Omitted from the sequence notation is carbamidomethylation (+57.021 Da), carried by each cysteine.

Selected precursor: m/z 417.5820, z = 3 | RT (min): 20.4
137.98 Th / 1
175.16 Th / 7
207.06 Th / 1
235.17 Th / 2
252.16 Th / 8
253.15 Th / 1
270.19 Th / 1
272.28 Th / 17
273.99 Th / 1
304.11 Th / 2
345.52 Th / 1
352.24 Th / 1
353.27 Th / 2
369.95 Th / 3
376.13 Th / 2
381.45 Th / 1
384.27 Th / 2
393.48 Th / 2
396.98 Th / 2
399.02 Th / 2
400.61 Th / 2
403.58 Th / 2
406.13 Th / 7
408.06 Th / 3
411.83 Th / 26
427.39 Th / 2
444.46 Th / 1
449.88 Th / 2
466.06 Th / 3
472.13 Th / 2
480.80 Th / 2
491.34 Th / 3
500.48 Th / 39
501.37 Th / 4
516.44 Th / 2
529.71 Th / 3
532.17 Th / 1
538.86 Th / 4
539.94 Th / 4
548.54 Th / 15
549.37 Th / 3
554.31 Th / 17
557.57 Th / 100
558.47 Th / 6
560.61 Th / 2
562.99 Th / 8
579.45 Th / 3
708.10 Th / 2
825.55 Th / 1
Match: HNTILEVLRR - 0.99
PTMs: none | Molecular formula: C54H95N19O15 | Theoretical neutral mass: 1249.7255 Da | Mass error: -1.1 ppm | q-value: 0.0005 | Protein match: Uncharacterized protein (Tb11.01.2370, Q383L9) | Position in protein: 41-50 | Protein's organism: Trypanosoma brucei | Precursor neutral mass: 1249.724 Da
Peak annotations: 175.16 y1 | 272.28 y4²⁺ | 449.88 y7²⁺ | 500.48 y8²⁺ | 557.57 y9²⁺ | 252.16 b2 | 579.45 b5 | 538.86 b9²⁺ | 491.34 y8-H2O²⁺ | 548.54 y9-H2O²⁺ | 411.83 precursor-H2O³⁺

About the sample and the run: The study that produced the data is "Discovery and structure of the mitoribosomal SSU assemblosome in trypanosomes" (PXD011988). Sample organism: Trypanosoma brucei brucei TREU927. Digestion enzyme: trypsin. The experiment used LTQ Orbitrap Elite as its mass spectrometer. Low-resolution MS/MS; allow 0.5 m/z on fragment masses.